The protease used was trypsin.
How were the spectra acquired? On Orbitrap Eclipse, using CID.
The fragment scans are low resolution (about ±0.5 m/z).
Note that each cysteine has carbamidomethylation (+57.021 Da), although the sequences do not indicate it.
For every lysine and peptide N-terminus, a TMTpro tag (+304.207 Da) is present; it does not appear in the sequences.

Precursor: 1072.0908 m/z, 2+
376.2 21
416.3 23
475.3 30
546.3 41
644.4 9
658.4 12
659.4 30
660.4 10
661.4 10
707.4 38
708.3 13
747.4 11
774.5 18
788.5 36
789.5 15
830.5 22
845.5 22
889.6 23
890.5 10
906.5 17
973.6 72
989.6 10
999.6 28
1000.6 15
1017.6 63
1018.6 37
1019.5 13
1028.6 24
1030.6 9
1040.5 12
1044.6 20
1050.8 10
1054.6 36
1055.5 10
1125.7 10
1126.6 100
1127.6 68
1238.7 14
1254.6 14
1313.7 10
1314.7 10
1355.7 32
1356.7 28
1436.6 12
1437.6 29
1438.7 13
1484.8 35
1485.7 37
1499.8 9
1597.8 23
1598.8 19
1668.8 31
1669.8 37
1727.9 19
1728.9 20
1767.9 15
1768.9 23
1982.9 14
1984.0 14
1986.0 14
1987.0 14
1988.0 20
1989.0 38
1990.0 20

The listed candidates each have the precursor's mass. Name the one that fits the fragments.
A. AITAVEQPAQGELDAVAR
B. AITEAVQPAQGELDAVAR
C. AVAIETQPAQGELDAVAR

C = AVAIETQPAQGELDAVAR.

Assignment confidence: confident
Explained peaks: 416.3 is y4, 644.4 is y6, 830.5 is y8, 1126.6 is y11, 1254.6 is y12, 1355.7 is y13, 1484.8 is y14, 1597.8 is y15, 1668.8 is y16, 1767.9 is y17, 376.2 is b1, 475.3 is b2, 546.3 is b3, 659.4 is b4, 788.5 is b5, 889.6 is b6, 1017.6 is b7, 1313.7 is b10, 1499.8 is b12, 1727.9 is b14, 999.6 is b7-H2O, 989.6 is a7, 660.4 is b4 iso1, 789.5 is b5 iso1, 890.5 is b6 iso1, 1018.6 is b7 iso1, 1127.6 is y11 iso1, 1314.7 is b10 iso1, 1356.7 is y13 iso1, 1485.7 is y14 iso1, 1598.8 is y15 iso1, 1669.8 is y16 iso1, 1728.9 is b14 iso1